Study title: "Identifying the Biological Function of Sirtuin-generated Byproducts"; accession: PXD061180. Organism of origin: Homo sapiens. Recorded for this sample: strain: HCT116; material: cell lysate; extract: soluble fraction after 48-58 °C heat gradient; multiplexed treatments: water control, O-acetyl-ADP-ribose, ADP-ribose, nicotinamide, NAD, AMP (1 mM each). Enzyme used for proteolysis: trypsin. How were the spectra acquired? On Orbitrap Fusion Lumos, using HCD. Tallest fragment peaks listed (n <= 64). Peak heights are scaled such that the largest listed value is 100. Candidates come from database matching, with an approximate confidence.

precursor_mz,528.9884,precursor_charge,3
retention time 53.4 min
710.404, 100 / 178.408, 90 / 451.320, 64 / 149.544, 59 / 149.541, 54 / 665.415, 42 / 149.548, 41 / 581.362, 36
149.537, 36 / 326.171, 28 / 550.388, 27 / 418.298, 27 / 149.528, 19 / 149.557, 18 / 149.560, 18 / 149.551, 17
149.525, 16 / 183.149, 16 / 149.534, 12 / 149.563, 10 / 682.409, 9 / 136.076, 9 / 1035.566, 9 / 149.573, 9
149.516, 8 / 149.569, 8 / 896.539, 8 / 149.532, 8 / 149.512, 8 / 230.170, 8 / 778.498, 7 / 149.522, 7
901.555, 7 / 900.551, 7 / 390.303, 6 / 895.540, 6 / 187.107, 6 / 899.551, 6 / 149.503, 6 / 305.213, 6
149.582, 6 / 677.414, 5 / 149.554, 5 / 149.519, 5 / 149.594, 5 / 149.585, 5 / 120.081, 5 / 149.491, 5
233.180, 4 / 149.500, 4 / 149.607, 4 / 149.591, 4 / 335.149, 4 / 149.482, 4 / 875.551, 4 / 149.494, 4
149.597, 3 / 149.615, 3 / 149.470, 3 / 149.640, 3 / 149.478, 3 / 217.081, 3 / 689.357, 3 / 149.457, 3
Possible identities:
  [TMTpro]-IYEPLDVK[TMTpro], very high
Modifications: a TMTpro tag on the N-terminus and a TMTpro tag on K8 | Formula: C62[13C]14H123N11[15N]4O20 | Error: +0.9 ppm | Explained intensity: 39% | Cleavages seen: 7 of 7
Peaks accounted for: 136.076 (imm. Y), 305.213 (whole tag), 326.171 (internal-PLD), 390.303 (a_1), 418.298 (b_1), 451.320 (y_1), 550.388 (y_2), 581.362 (b_2), 665.415 (y_3), 682.409 (a_3), 710.404 (b_3), 778.498 (y_4), 875.551 (y_5), 1035.566 (b_6)